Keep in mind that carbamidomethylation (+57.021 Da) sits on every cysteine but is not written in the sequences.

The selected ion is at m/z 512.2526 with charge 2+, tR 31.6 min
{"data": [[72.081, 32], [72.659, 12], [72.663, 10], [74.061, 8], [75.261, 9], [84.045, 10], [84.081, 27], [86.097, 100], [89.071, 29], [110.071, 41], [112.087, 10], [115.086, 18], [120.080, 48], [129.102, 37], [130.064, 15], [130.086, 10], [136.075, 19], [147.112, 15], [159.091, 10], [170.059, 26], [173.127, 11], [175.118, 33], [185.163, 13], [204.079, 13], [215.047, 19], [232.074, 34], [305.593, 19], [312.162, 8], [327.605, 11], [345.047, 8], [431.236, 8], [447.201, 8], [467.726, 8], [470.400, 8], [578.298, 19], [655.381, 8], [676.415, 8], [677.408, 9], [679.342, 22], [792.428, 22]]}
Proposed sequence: ACLTFAANR (99%)
PTMs: only the fixed ones; Elemental formula: C43H70N14O13S; Monoisotopic mass: 1022.4967 Da; Matched intensity: 42%; Backbone bonds with an ion: 5 of 8; Source protein: DUF433 domain-containing protein (NITMOv2_2692, A0A0K2GDS8); Species: Nitrospira moscoviensis; Neutral mass: 1022.491 Da; Order not fixed by the main ion series: A1-C2, A6-N8
Peak labels:
mz,ion
74.061,imm T
86.097,imm L/I
112.087,imm R-NH3
120.080,imm F
175.118,y1
204.079,a2
232.074,b2
431.236,y4
467.726,y8-H2O^2+
578.298,y5
679.342,y6
792.428,y7

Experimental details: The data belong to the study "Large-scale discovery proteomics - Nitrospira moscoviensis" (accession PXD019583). The biological material was derived from Nitrospira moscoviensis. Conditions of this sample: run type: fraction series; strain: M-1; genome: NZ_CP011801.1; material: cells; medium: NOB mineral salts medium with nitrite; setting: membrane bioreactor, steady state; extract: soluble protein fraction, high pH reversed-phase fractionated; fraction: high pH fraction 4. For digestion, trypsin was used. Run on Q Exactive.